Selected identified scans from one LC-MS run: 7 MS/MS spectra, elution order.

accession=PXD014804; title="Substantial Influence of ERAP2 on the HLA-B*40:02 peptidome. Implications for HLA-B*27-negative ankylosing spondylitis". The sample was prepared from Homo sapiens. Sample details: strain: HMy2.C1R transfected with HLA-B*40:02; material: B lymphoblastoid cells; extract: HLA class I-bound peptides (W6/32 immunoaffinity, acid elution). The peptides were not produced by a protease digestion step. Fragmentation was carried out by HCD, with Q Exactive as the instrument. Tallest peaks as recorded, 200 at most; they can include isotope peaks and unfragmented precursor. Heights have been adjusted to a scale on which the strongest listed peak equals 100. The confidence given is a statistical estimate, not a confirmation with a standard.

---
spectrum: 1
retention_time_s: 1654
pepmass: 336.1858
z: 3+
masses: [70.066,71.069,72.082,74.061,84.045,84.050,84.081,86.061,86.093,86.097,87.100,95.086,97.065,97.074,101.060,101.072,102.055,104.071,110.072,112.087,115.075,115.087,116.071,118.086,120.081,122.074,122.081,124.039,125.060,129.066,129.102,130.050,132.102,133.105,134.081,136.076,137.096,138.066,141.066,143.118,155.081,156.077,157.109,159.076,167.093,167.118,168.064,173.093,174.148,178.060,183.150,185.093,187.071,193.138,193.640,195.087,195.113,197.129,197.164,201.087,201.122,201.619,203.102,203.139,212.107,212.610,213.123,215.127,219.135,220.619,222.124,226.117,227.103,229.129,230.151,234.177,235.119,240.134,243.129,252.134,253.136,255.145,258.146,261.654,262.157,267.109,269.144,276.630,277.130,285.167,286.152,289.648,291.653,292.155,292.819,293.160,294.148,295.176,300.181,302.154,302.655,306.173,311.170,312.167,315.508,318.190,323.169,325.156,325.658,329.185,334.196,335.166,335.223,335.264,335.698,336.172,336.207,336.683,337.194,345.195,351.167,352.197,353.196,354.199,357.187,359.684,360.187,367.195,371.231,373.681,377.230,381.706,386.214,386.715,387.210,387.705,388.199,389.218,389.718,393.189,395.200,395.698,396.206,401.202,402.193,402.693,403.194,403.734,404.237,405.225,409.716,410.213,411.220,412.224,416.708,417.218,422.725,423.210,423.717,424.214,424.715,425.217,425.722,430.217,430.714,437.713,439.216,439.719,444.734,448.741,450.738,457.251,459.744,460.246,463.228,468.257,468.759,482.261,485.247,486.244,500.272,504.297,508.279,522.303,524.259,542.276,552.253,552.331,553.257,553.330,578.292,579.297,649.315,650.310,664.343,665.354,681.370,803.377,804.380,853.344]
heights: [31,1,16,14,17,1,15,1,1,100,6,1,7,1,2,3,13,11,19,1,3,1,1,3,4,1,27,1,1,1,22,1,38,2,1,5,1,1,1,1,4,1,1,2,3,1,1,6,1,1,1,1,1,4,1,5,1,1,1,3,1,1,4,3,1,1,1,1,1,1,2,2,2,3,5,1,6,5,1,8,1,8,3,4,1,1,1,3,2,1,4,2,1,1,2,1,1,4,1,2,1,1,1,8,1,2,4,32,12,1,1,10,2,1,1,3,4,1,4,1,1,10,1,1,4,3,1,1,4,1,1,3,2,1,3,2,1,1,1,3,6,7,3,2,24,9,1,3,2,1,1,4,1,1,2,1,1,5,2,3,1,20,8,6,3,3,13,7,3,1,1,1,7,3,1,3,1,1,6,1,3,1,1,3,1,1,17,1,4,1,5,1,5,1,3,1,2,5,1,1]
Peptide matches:
  AERQPLGHV [99%]
Mods: none | Molecular formula: C43H71N15O13 | Precursor error: -0.0 ppm | Protein match: Nucleolar and spindle-associated protein 1 (NUSAP1, Q9BXS6) | Order not shown by the fragments: none
Labelled peaks:
86.097: immonium L/I
70.066: immonium P
110.072: immonium H
84.045: immonium E-H2O
72.082: immonium V
102.055: immonium E
255.145: y2+
312.167: y3+
459.744: y8-NH3++
173.093: a2+
485.247: b4+
87.100: immonium L/I 13C
357.187: b3+
261.654: y5++
468.257: y8++
460.246: y8-NH3++ 13C
118.086: y1+
403.734: y7++
522.303: y5+
201.087: b2+
101.072: immonium Q
404.237: y7++ 13C
457.251: a4+
112.087: immonium R-NH3
468.759: y8++ 13C
405.225: internal PLGH
71.069: immonium P 13C
262.157: y5++ 13C
291.653: b5++
243.129: b4++

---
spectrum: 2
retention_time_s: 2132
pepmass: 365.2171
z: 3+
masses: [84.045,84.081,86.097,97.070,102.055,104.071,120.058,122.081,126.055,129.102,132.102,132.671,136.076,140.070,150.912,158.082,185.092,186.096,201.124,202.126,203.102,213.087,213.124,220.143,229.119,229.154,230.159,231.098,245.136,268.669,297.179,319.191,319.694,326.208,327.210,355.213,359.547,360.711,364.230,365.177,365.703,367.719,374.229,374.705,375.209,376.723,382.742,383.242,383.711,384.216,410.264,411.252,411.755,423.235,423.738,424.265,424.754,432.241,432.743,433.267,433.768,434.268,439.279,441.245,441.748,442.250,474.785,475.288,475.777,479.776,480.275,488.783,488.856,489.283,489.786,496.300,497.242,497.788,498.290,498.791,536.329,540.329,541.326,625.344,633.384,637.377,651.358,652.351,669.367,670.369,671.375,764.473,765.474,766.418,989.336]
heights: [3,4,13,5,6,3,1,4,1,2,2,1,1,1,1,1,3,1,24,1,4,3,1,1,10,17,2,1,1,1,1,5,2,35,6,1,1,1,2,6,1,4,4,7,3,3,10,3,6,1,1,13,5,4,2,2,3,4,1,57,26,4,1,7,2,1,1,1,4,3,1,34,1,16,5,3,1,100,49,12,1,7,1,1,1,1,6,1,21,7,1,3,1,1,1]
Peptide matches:
  VETPRGKPPL [99%]
Mods: none | Molecular formula: C49H84N14O14 | Precursor error: +0.3 ppm | Protein match: Heme oxygenase 1 (HMOX1, P09601) | Order not shown by the fragments: P4-K7
Labelled peaks:
497.788: y9++
433.267: y8++
498.290: y9++ 13C
326.208: y3+
488.783: y9-H2O++
433.768: y8++ 13C
201.124: a2+
229.154: y2+
489.283: y9-H2O++ 13C
86.097: immonium L/I
498.791: y9++ 13C2
229.119: b2+
382.742: y7++
327.210: y3+ 13C
102.055: immonium E
489.786: y9-H2O++ 13C2
203.102: internal ET-CO
434.268: y8++ 13C2
84.081: immonium K-NH3
374.229: y7-NH3++
764.473: y7+
213.087: internal ET-H2O
383.242: y7++ 13C
84.045: immonium E-H2O
424.754: y8-NH3++
132.102: y1+
230.159: y2+ 13C
424.265: y8-H2O++
536.329: internal PRGKP
231.098: internal ET
202.126: a2+ 13C
765.474: y7+ 13C
439.279: internal PRGK
633.384: internal PRGKPP

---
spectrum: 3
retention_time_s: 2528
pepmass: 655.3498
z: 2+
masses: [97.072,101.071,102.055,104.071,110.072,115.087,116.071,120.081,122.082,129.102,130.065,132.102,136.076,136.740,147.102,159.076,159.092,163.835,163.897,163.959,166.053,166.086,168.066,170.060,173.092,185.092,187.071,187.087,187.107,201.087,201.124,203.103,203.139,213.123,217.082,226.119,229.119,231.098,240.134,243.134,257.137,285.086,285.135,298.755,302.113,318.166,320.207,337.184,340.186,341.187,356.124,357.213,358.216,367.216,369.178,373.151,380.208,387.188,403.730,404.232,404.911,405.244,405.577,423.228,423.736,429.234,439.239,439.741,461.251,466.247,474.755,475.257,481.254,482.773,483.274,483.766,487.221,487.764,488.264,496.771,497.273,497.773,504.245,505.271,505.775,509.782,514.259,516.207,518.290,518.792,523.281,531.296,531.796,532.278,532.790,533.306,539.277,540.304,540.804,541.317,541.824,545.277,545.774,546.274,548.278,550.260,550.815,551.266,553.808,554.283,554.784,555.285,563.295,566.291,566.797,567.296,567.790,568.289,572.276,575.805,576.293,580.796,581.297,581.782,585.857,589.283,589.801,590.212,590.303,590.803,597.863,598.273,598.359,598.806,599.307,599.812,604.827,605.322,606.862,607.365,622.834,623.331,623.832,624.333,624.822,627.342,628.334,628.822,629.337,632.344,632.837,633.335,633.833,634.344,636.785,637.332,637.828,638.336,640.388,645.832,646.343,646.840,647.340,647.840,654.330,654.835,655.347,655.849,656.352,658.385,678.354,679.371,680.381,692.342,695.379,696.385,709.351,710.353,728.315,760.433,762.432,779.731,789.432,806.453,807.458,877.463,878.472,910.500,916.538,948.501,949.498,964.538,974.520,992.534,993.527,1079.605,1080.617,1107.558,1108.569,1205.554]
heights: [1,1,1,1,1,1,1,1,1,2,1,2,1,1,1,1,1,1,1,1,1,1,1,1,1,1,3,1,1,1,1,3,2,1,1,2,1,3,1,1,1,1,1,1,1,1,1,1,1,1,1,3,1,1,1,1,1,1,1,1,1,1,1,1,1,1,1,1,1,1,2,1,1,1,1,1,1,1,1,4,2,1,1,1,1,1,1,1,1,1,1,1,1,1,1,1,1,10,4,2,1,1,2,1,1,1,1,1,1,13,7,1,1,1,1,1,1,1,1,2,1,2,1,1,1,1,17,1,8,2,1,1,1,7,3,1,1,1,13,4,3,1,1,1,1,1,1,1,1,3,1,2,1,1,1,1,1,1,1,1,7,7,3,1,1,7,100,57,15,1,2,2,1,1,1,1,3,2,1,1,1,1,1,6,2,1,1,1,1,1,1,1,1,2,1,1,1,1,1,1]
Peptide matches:
  TEYRKKWDAL [99%]
Mods: none | Molecular formula: C60H92N16O17 | Precursor error: +1.8 ppm | Protein match: StAR-related lipid transfer protein 7, mitochondrial (STARD7, Q9NQZ5) | Order not shown by the fragments: none
Labelled peaks:
655.347: precursor++
655.849: precursor++ 13C
589.801: b9++
656.352: precursor++ 13C2
554.283: b8++
540.304: y8++
590.303: b9++ 13C
554.784: b8++ 13C
646.343: precursor-H2O++
646.840: precursor-H2O++ 13C
806.453: b6+
496.771: b7++
540.804: y8++ 13C
231.098: b2+
632.344: y5+
187.071: internal DA
647.340: precursor-H2O++ 13C2
203.103: a2+
132.102: y1+
678.354: b5+
203.139: y2+
992.534: b7+
497.273: b7++ 13C
580.796: b9-H2O++
807.458: b6+ 13C
545.774: b8-NH3++
590.803: b9++ 13C2
159.092: immonium W
1079.605: y8+
550.260: b4+
504.245: y4+
302.113: internal WD
581.297: b9-H2O++ 13C
545.277: b8-H2O++
1080.617: y8+ 13C
531.796: y8-H2O++ 13C
373.151: internal WDA
1107.558: b8+
159.076: internal DA-CO
487.764: b7-H2O++
555.285: b8++ 13C2
136.076: immonium Y
531.296: y8-H2O++
318.166: y3+
403.730: b6++
760.433: y6+
1108.569: b8+ 13C
974.520: b7-H2O+
551.266: b4+ 13C
604.827: y9++
488.264: b7-H2O++ 13C
916.538: y7+
102.055: immonium E
647.840: precursor-H2O++ 13C3
789.432: b6-NH3+
964.538: a7+
546.274: b8-NH3++ 13C
497.773: b7++ 13C2
404.232: b6++ 13C

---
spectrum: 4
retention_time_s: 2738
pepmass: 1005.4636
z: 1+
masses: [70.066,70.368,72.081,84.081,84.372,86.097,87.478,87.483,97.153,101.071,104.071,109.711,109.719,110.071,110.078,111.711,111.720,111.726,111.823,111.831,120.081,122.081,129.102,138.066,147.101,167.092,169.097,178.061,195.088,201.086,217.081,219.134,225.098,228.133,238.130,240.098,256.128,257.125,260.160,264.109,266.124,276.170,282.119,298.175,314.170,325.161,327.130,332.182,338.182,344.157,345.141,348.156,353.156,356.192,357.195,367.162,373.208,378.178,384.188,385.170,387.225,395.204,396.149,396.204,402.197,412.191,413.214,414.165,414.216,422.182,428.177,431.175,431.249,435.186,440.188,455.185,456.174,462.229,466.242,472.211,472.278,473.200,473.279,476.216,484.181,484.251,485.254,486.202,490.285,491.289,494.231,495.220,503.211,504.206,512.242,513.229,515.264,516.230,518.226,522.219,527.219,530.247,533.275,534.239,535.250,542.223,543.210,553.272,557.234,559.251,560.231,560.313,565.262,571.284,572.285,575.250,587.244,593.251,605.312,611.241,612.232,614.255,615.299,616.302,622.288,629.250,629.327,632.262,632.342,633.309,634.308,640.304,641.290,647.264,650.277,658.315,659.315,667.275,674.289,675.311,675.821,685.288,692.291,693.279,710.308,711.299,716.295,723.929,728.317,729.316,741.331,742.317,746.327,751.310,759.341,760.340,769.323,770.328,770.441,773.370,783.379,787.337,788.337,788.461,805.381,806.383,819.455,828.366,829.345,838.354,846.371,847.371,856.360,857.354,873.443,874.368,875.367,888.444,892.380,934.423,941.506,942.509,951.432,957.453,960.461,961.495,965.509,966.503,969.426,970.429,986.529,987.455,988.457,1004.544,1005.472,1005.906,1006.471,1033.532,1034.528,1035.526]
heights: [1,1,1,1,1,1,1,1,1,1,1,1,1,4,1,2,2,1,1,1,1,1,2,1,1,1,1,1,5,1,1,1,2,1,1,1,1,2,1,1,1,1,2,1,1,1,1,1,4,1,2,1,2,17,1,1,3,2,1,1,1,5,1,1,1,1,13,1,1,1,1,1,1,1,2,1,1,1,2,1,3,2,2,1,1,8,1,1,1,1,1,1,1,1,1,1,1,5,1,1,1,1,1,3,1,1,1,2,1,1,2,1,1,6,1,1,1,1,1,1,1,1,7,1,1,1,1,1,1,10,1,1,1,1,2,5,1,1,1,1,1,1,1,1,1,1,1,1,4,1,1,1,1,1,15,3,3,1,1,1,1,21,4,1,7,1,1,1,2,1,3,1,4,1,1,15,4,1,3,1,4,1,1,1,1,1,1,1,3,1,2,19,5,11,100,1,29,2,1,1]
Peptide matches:
  AEFSSAGHSL [99%]
Mods: none | Molecular formula: C43H64N12O16 | Precursor error: -0.0 ppm | Protein match: Centrosomal protein of 85 kDa (CEP85, Q6P2H3) | Order not shown by the fragments: none
Labelled peaks:
787.337: b8+
987.455: precursor-H2O+
356.192: y3+
759.341: a8+
874.368: b9+
413.214: y4+
484.251: y5+
805.381: y8+
571.284: y6+
988.457: precursor-H2O+ 13C
658.315: y7+
395.204: y4-H2O+
195.088: internal GH
788.337: b8+ 13C
338.182: y3-H2O+
856.360: b9-H2O+
110.071: immonium H
875.367: b9+ 13C
760.340: a8+ 13C
769.323: b8-H2O+
846.371: a9+
225.098: internal HS
650.277: b7+
353.156: internal SAGH
553.272: y6-H2O+
466.242: y5-H2O+
282.119: internal GHS
806.383: y8+ 13C
266.124: internal AGH
640.304: y7-H2O+
414.216: y4+ 13C
593.251: b6+
659.315: y7+ 13C
575.250: b6-H2O+
572.285: y6+ 13C
120.081: immonium F
348.156: b3+
357.195: y3+ 13C
632.262: b7-H2O+
485.254: y5+ 13C
201.086: b2+
934.423: y9+
504.206: b5-H2O+
167.092: internal GH-CO
86.097: immonium L/I
770.328: b8-H2O+ 13C
522.219: b5+
264.109: internal GHS-H2O
565.262: a6+
396.204: y4-H2O+ 13C
435.186: b4+
847.371: a9+ 13C
219.134: y2+

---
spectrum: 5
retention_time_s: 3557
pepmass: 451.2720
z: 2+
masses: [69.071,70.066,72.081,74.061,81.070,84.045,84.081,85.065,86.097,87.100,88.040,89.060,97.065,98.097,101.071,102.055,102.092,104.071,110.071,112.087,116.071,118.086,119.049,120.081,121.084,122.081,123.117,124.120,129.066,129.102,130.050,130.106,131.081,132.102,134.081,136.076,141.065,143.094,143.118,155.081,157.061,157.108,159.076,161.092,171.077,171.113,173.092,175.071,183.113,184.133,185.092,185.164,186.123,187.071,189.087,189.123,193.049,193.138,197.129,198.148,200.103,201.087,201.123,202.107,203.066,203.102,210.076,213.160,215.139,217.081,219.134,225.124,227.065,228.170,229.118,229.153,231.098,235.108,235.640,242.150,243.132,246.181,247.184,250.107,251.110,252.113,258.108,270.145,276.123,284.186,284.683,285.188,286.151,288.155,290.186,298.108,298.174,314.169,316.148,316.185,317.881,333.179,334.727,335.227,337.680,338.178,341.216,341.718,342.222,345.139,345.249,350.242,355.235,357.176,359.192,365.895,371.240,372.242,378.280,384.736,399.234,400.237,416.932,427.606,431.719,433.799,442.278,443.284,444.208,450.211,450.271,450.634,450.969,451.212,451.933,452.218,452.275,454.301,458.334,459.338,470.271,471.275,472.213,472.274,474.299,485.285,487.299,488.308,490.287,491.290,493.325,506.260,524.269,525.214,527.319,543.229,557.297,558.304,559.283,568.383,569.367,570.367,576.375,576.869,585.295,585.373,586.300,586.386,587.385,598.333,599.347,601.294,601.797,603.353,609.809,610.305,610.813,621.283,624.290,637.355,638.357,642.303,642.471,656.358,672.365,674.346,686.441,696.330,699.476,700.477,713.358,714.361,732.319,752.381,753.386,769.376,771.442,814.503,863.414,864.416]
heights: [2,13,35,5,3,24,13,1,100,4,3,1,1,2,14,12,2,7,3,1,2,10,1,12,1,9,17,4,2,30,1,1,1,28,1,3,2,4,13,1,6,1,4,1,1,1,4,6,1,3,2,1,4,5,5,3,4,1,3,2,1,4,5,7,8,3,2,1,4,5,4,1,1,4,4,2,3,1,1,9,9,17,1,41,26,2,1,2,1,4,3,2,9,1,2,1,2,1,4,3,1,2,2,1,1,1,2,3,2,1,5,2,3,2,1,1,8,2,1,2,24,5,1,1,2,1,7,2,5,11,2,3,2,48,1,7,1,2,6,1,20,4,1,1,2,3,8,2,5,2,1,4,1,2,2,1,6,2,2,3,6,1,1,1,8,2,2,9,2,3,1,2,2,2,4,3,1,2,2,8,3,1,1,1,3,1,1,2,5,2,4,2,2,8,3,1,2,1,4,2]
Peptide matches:
  SDIQIVKV [99%]
Mods: none | Molecular formula: C40H72N10O13 | Precursor error: +1.6 ppm | Protein match: Zinc finger and BTB domain-containing protein 26 (ZBTB26, Q9HCK0) | Order not shown by the fragments: none
Labelled peaks:
86.097: immonium L/I
72.081: immonium V
84.045: immonium Q-NH3
246.181: y2+
101.071: immonium Q
84.081: immonium K-NH3
118.086: y1+
586.386: y5+
203.066: b2+
557.297: b5+
458.334: y4+
569.367: y5-NH3+
175.071: a2+
699.476: y6+
345.249: y3+
444.208: b4+
228.170: y2-H2O+
87.100: immonium L/I 13C
316.148: b3+
355.235: internal IQI
88.040: immonium D
350.242: y6++
587.385: y5+ 13C
341.216: internal QIV
229.153: y2-NH3+
357.176: internal DIQ
700.477: y6+ 13C
454.301: internal IQIV
558.304: b5+ 13C
247.184: y2+ 13C
459.338: y4+ 13C
656.358: b6+
570.367: y5-NH3+ 13C
814.503: y7+
288.155: a3+

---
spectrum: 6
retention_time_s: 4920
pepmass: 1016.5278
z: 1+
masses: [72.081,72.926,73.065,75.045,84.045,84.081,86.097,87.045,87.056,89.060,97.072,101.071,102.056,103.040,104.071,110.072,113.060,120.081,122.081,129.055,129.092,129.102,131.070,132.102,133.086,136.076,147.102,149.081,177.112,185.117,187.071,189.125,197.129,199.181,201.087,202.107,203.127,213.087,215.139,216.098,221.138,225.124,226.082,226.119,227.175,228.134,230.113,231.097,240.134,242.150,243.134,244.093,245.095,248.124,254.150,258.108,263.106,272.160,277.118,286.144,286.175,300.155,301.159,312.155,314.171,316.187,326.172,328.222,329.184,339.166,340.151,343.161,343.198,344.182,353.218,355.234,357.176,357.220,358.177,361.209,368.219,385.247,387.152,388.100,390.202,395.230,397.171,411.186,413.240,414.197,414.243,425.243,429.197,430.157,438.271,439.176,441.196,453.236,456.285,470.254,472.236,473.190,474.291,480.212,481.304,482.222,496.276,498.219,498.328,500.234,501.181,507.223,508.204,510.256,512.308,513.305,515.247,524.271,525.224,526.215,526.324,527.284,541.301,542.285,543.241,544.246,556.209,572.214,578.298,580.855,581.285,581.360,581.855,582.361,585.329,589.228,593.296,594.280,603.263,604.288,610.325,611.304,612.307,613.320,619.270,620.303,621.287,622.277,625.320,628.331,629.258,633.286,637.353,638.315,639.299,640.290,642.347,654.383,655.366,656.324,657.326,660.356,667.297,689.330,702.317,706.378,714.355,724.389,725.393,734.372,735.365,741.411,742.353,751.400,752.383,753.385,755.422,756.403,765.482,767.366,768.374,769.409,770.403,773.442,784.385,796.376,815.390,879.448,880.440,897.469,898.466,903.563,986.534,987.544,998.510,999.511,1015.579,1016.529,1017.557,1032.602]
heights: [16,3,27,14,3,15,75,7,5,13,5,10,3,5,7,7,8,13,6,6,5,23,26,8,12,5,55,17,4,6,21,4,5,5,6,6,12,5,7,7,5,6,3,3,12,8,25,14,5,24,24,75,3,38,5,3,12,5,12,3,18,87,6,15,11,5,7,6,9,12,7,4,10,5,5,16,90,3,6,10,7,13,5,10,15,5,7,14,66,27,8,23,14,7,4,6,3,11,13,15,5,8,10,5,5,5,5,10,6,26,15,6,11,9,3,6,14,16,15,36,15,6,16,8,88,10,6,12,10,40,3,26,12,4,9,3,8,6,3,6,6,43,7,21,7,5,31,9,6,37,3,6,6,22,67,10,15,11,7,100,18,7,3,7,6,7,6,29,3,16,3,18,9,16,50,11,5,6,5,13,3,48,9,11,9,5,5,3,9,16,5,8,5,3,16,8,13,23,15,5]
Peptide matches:
  NEIGELLQT [99%]
Mods: none | Molecular formula: C43H73N11O17 | Precursor error: +1.9 ppm | Protein match: Adenylosuccinate synthetase isozyme 2 (ADSS2, P30520) | Order not shown by the fragments: N1-E2
Labelled peaks:
656.324: b6+
357.176: b3+
543.241: b5+
300.155: internal EIG
86.097: immonium L/I
244.093: b2+
639.299: b6-NH3+
413.240: internal IGEL
752.383: b7-NH3+
769.409: b7+
248.124: y2+
628.331: a6+
526.215: b5-NH3+
414.197: b4+
230.113: y2-H2O+
1016.529: precursor+
638.315: b6-H2O+
657.326: b6+ 13C
741.411: a7+
355.234: internal LLQ
897.469: b8+
998.510: precursor-H2O+
751.400: b7-H2O+
642.347: y6-H2O+
515.247: a5+
429.197: internal EIGE
456.285: y4-H2O+
753.385: b7-NH3+ 13C
773.442: y7+
343.198: y3-H2O+
544.246: b5+ 13C
361.209: y3+
474.291: y4+
101.071: immonium Q
585.329: y5-H2O+
329.184: a3+
880.440: b8-NH3+
999.511: precursor-H2O+ 13C
414.243: internal IGEL 13C
216.098: a2+
660.356: y6+
397.171: b4-NH3+
301.159: internal EIG 13C
358.177: b3+ 13C
755.422: y7-H2O+
898.466: b8+ 13C
87.056: a1+
102.056: immonium E
84.045: immonium E-H2O
879.448: b8-H2O+
245.095: b2+ 13C

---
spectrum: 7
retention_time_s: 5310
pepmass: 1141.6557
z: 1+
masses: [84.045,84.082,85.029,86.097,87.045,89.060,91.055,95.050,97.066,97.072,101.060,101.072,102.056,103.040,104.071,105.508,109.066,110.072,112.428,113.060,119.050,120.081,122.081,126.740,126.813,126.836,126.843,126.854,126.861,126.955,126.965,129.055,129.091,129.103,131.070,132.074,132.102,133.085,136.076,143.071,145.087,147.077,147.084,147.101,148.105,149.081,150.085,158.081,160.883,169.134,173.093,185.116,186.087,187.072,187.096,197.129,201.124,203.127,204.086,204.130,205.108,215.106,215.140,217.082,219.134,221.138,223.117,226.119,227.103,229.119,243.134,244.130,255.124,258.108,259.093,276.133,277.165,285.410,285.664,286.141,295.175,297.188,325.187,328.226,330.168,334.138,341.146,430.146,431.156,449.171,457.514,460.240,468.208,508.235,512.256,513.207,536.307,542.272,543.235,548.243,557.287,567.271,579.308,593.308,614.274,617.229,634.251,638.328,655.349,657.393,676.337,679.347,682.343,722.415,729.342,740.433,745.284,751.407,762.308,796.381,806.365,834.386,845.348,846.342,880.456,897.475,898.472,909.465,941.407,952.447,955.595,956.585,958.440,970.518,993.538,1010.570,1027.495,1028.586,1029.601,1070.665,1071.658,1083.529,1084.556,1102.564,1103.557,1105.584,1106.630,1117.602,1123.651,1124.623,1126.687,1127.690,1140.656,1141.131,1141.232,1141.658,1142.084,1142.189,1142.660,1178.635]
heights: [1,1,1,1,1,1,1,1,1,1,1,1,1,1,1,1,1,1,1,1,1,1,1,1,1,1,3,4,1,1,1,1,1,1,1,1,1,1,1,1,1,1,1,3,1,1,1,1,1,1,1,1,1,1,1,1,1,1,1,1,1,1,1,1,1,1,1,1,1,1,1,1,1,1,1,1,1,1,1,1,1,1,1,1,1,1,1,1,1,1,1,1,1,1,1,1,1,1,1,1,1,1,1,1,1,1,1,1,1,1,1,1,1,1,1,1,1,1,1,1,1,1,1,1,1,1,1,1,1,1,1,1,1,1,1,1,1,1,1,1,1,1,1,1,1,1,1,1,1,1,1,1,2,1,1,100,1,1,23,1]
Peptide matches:
  GEAQRLIEIL [90%]
Mods: none | Molecular formula: C50H88N14O16 | Precursor error: -1.6 ppm | Protein match: Ribosome-binding protein 1 (RRBP1, Q9P2E9) | Order not shown by the fragments: G1-E2, Q4-R5, I7-E8
Labelled peaks:
1141.658: precursor+
1142.660: precursor+ 13C
86.097: immonium L/I
897.475: b8+
955.595: y8+
1010.570: b9+
187.072: b2+
542.272: b5+
132.102: y1+
1124.623: precursor-NH3+
880.456: b8-NH3+
751.407: b7-NH3+
655.349: b6+
993.538: b9-NH3+
1123.651: precursor-H2O+
101.072: immonium Q
638.328: b6-NH3+
898.472: b8+ 13C
258.108: b3+
84.045: immonium E-H2O
102.056: immonium E